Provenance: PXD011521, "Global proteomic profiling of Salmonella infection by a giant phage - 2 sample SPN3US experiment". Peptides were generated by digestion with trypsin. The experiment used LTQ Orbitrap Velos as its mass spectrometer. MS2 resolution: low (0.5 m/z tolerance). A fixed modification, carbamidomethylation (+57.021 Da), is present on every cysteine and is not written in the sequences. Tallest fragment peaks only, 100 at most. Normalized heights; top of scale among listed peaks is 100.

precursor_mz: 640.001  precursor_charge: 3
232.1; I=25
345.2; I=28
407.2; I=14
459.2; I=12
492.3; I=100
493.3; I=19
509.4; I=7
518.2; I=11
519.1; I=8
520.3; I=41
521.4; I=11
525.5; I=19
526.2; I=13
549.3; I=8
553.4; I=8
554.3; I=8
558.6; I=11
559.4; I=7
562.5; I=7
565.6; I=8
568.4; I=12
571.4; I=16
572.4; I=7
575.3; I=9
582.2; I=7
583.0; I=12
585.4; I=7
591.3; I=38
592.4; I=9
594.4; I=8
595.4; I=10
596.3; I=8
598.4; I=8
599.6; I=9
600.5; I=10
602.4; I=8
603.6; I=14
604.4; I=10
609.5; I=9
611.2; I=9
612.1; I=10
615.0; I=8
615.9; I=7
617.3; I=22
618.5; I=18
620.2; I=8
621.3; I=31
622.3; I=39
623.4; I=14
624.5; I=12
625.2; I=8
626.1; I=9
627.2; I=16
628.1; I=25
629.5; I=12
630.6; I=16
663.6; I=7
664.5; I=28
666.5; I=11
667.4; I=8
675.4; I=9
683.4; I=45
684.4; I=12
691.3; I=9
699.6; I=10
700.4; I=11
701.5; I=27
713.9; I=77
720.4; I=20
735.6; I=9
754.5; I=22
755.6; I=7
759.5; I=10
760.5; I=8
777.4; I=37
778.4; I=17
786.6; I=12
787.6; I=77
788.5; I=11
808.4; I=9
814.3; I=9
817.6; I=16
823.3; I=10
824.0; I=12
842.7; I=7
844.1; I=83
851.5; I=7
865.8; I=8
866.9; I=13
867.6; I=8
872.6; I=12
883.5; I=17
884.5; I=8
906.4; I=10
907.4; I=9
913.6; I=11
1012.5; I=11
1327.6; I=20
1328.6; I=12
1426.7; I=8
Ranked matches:
* (+26.02)-LGPLLYAEEEGEVFLGR (prob. 85%)
Mods: an acetaldehyde adduct on the N-terminus
Measured neutral mass: 1916.981 Da
Explained peaks: 232.1 y2, 345.2 y3, 407.2 b4, 492.3 y4, 493.3 y4 iso1, 509.4 y9-H2O++, 518.2 y9++, 520.3 b5, 521.4 b5 iso1, 562.5 b10-H2O++, 571.4 b10++, 583.0 y10++, 591.3 y5, 592.4 y5 iso1, 664.5 b12++, 683.4 b6, 684.4 b6 iso1, 713.9 b13++, 720.4 y6, 754.5 b7, 755.6 b7 iso1, 777.4 y7, 778.4 y7 iso1, 787.6 b14++, 844.1 b15++, 872.6 b16++, 883.5 b8, 884.5 b8 iso1, 906.4 y8, 1012.5 b9, 1327.6 b12, 1328.6 b12 iso1, 1426.7 b13